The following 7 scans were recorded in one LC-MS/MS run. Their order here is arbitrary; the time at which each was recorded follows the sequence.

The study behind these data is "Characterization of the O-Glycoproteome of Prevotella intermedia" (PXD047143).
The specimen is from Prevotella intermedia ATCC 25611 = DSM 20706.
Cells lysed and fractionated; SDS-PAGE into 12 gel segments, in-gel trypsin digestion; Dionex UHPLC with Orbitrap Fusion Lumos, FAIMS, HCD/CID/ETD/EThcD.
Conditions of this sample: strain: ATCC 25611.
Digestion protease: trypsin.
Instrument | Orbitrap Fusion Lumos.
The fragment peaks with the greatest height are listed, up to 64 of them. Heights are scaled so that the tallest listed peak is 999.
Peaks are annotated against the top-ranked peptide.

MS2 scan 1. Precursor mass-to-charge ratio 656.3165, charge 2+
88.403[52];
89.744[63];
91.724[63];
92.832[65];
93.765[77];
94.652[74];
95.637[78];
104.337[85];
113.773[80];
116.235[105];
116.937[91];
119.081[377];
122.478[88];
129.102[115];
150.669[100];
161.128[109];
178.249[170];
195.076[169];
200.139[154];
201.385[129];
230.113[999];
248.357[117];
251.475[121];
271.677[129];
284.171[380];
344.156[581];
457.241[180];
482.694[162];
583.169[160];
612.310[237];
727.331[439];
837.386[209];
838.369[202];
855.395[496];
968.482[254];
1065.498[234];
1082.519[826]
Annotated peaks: 284.171 is y2; 612.310 is y5; 727.331 is y6; 855.395 is y7; 968.482 is y8; 1082.519 is y9; 230.113 is b2; 344.156 is b3; 457.241 is b4; 129.102 is y1-18; 837.386 is y7-18; 838.369 is y7-17; 1065.498 is y9-17
Rank 1: TQNIQDVNDHK (very high)
tR = 19.1 min

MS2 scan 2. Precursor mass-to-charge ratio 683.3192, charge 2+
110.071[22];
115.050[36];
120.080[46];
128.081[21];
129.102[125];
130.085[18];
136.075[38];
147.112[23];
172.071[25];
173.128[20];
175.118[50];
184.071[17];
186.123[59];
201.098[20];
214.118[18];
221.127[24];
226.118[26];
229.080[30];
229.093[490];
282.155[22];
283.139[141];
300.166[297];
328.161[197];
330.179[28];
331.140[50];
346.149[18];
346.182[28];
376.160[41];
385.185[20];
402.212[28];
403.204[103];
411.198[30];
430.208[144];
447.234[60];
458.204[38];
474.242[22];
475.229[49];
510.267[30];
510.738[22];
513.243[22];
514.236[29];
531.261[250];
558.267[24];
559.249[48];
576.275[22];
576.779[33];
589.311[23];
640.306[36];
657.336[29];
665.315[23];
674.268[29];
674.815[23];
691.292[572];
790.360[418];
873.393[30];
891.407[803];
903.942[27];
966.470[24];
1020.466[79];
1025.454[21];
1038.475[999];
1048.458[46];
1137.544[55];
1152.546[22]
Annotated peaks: 175.118 is y1; 346.182 is y3; 403.204 is y4; 474.242 is y5; 531.261 is y6; 691.292 is y7; 346.149 is y7(2+); 790.360 is y8; 891.407 is y9; 1038.475 is y10; 1137.544 is y11; 115.050 is b2; 229.093 is b3; 328.161 is b4; 475.229 is b5; 576.275 is b6; 514.236 is y6-17; 674.268 is y7-17; 873.393 is y9-18; 510.738 is y10-18(2+); 458.204 is b5-17; 558.267 is b6-18; 559.249 is b6-17; 657.336 is b7-18; 201.098 is a3; 300.166 is a4; 447.234 is a5; 172.071 is internal GN; 186.123 is internal NV-28; 214.118 is internal NV; 120.080 is imm F
Rank 1: GGNVFTVC[Carbamidomethyl]GAGGNR (very high)
tR = 30.4 min

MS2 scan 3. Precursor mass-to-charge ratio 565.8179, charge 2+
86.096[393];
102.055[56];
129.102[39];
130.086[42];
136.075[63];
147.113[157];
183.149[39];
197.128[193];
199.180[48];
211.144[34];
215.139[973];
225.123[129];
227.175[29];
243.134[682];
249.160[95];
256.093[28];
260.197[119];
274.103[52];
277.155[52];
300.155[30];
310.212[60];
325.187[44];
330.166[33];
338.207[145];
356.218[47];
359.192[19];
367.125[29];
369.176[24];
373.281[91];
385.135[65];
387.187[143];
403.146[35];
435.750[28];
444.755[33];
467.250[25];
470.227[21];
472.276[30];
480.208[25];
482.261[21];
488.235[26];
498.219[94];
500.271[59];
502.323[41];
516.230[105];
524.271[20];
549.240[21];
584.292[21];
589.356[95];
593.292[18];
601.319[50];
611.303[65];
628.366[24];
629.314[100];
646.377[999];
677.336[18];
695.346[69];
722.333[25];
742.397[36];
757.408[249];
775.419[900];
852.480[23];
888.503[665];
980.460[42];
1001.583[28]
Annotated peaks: 147.113 is y1; 260.197 is y2; 373.281 is y3; 502.323 is y4; 589.356 is y5; 646.377 is y6; 775.419 is y7; 888.503 is y8; 444.755 is y8(2+); 1001.583 is y9; 243.134 is b2; 356.218 is b3; 629.314 is b6; 129.102 is y1-18; 130.086 is y1-17; 628.366 is y6-18; 757.408 is y7-18; 435.750 is y8-18(2+); 225.123 is b2-18; 338.207 is b3-18; 467.250 is b4-18; 524.271 is b5-18; 611.303 is b6-18; 102.055 is a1; 215.139 is a2; 601.319 is a6; 199.180 is internal LL-28; 227.175 is internal LL; 256.093 is internal EGS-18; 274.103 is internal EGS; 300.155 is internal LEG; 330.166 is internal SEL; 387.187 is internal LEGS; 403.146 is internal EGSE; 86.096 is imm L/I
Rank 1: ELLEGSELIK (very high)
tR = 39.8 min

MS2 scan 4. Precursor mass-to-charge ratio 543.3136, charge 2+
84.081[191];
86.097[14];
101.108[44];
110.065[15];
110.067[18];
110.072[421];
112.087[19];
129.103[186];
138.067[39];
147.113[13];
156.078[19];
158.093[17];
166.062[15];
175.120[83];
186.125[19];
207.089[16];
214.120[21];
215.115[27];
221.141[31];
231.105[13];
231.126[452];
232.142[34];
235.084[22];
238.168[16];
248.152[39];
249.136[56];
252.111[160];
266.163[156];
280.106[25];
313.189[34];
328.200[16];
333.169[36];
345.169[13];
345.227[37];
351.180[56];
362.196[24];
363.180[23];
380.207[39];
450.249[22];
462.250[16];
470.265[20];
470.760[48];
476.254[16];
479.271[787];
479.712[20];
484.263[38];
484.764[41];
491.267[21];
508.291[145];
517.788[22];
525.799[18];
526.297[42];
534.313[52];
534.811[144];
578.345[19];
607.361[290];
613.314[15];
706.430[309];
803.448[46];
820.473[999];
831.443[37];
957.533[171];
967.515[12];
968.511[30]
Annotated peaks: 175.120 is y1; 232.142 is y2; 345.227 is y3; 508.291 is y4; 607.361 is y5; 706.430 is y6; 820.473 is y7; 957.533 is y8; 266.163 is b2; 380.207 is b3; 479.271 is b4; 578.345 is b5; 158.093 is y1-17; 215.115 is y2-17; 328.200 is y3-17; 491.267 is y4-17; 803.448 is y7-17; 470.760 is y8-17(2+); 248.152 is b2-18; 249.136 is b2-17; 362.196 is b3-18; 363.180 is b3-17; 462.250 is b4-17; 101.108 is a1; 238.168 is a2; 534.313 is prec-18(2+); 186.125 is internal NV-28; 214.120 is internal NV; 252.111 is internal HN; 313.189 is internal NVV; 351.180 is internal HNV; 450.249 is internal HNVV; 476.254 is internal NVVY; 84.081 is imm K-17; 86.097 is imm L/I; 110.072 is imm H; 112.087 is imm R-17
Rank 1: KHNVVYLGR (very high)
tR = 22.0 min

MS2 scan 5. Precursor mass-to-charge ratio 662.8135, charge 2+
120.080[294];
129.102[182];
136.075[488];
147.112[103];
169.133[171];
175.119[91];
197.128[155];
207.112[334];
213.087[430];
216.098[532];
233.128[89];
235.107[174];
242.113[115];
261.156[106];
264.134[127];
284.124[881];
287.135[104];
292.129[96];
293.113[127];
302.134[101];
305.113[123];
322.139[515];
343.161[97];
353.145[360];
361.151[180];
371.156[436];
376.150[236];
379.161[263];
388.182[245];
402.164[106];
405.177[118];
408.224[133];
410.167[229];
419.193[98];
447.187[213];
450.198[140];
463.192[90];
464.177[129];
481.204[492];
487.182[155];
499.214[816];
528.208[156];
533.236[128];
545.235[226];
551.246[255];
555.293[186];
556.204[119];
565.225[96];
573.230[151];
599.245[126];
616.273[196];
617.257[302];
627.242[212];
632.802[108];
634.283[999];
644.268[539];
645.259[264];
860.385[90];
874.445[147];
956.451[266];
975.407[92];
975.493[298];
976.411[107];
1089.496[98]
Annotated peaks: 147.112 is y1; 261.156 is y2; 408.224 is y3; 555.293 is y4; 874.445 is y7; 975.493 is y8; 129.102 is y1-18; 322.139 is a3; 120.080 is imm F; 136.075 is imm Y
Rank 1: GEYTGYVFFNK (very high)
tR = 44.6 min

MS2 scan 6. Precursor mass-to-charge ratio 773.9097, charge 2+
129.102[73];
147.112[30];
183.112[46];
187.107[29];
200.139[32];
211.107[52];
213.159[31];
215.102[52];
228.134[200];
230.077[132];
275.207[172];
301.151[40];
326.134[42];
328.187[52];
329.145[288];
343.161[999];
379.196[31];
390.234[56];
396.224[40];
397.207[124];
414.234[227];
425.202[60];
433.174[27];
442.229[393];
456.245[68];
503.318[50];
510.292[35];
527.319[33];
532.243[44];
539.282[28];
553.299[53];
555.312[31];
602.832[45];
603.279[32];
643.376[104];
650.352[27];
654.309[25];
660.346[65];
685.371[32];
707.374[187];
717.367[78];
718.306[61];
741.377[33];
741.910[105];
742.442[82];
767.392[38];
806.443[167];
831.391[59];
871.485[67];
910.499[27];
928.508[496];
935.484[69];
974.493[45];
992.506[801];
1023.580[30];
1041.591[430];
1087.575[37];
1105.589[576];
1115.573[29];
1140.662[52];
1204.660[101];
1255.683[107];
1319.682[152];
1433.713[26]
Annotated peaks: 147.112 is y1; 275.207 is y2; 390.234 is y3; 503.318 is y4; 650.352 is y5; 707.374 is y6; 806.443 is y7; 935.484 is y8; 992.506 is y9; 1105.589 is y10; 553.299 is y10(2+); 1204.660 is y11; 602.832 is y11(2+); 1319.682 is y12; 660.346 is y12(2+); 717.367 is y13(2+); 228.134 is b2; 343.161 is b3; 442.229 is b4; 555.312 is b5; 741.377 is b7; 129.102 is y1-18; 643.376 is y6-64; 742.442 is y7-64; 871.485 is y8-64; 928.508 is y9-64; 974.493 is y9-18; 1041.591 is y10-64; 1087.575 is y10-18; 1140.662 is y11-64; 1255.683 is y12-64; 685.371 is y13-64(2+); 211.107 is b2-17; 326.134 is b3-17; 425.202 is b4-17; 200.139 is a2; 414.234 is a4; 527.319 is a5; 741.910 is prec-64(2+); 187.107 is internal DV-28; 213.159 is internal VL; 215.102 is internal DV; 230.077 is internal ND; 328.187 is internal DVL; 329.145 is internal NDV; 433.174 is internal EVGM[Oxidation]
Rank 1: INDVLGEVGM[Oxidation]LDKK (very high)
tR = 37.5 min

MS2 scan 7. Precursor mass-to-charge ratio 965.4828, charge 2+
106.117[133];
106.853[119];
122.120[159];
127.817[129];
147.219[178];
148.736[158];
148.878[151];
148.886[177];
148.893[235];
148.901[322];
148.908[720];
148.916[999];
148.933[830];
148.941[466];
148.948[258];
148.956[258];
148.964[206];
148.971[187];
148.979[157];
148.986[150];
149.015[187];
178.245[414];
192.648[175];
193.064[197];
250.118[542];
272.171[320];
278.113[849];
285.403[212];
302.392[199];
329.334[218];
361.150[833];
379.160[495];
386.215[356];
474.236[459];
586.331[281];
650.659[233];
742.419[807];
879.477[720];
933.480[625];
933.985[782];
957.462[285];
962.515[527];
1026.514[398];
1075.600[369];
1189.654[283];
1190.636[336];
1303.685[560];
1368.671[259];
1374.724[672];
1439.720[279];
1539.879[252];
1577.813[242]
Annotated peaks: 272.171 is y2; 386.215 is y3; 586.331 is y5; 742.419 is y7; 879.477 is y8; 1026.514 is y9; 278.113 is b2; 379.160 is b3; 962.515 is y9-64; 1075.600 is y10-64; 1303.685 is y12-64; 1374.724 is y13-64; 361.150 is b3-18; 474.236 is b4-18; 250.118 is a2; 933.480 is prec-64(2+); 933.985 is prec-64(2+) M+1
Rank 1: NYTIANNIM[Oxidation]HGVTVNPR (very high)
tR = 32.2 min